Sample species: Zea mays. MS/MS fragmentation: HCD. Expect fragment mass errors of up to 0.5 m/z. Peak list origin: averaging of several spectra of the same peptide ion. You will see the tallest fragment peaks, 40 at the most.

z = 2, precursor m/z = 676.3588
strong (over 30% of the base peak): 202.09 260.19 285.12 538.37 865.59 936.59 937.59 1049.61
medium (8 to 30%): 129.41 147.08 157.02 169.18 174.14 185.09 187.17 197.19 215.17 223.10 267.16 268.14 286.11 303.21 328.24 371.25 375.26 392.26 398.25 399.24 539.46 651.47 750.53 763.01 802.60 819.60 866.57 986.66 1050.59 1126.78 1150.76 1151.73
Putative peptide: NSTIADVIYDLK
Posterior probability: 99%
Modifications: none; Elemental formula: C60H98N14O21; Bonds covered: 10 of 11
Marked peaks: 936.59 [y8], 285.12 [b3-H2O], 1049.61 [y9], 538.37 [y4], 865.59 [y7], 202.09 [b2], 937.59 [y8 isotope], 260.19 [y2], 1150.76 [y10], 651.47 [y5], 750.53 [y6], 399.24 [b4-NH3], 375.26 [y3], 174.14 [a2], 185.09 [b2-NH3], 398.25 [b4-H2O], 147.08 [y1], 1050.59 [y9 isotope], 866.57 [y7 isotope], 303.21 [b3], 1151.73 [y10 isotope], 539.46 [y4 isotope]